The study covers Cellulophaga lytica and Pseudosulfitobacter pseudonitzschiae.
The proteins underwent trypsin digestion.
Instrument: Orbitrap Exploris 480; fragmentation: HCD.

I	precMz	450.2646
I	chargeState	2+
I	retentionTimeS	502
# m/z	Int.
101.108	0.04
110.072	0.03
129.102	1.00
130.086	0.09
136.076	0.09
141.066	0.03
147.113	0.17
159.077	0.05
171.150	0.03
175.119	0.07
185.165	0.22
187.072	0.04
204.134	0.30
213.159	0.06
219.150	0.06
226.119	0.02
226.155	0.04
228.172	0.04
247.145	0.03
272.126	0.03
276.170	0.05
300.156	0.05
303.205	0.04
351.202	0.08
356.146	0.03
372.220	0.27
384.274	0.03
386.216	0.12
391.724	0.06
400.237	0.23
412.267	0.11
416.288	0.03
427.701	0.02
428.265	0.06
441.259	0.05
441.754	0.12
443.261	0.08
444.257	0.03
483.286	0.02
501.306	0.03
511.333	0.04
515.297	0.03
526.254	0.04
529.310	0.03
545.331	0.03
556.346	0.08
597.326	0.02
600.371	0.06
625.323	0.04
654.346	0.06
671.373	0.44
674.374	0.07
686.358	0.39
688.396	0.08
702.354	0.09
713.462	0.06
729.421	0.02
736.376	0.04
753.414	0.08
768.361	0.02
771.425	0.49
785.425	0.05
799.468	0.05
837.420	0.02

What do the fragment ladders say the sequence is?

For the precursor at m/z 450.2646 in charge state 2+, the neutral mass is 898.515 Da.

Series: y; read from: C-terminus; start: water plus a proton (19.018):
y1 147.113: +128.095 = K
y ion 303.205: +156.092 = maybe R, or G + V; order not shown
y ion 416.288: +113.083 = L/I
y ion 545.331: +129.043 = E
y ion 674.374: +129.043 = E
y ion 771.425: +97.051 = P
Going from the last y ion to the whole peptide (MH+): 128.10 = K

b series, reading in from the N-terminus, initial value a proton (1.007):
b2 226.155: +225.148 = maybe K + P; order not shown
b ion 597.326: +371.171 = residues not identified by this step
b ion 654.346: +57.020 = G
b ion 753.414: +99.068 = V
The gap from the last b ion to the whole peptide (MH+, less water) is 128.10, which corresponds to K

Answer: the peptide is KPEEIGVK, with calculated mass 898.512 Da. Note that the steps do not separate L from I.

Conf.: 99%
Fragment assignments:
101.108	a1
129.102	y1-H2O
130.086	y1-NH3
147.113	y1
226.155	b2
228.172	y2-H2O
300.156	internal EIG
303.205	y3
356.146	internal PEE
386.216	y7^2
416.288	y4
441.259	p-H2O^2
441.754	p-NH3^2
526.254	internal PEEIG
545.331	y5
597.326	b5
625.323	internal PEEIGV
654.346	b6
674.374	y6
753.414	b7
771.425	y7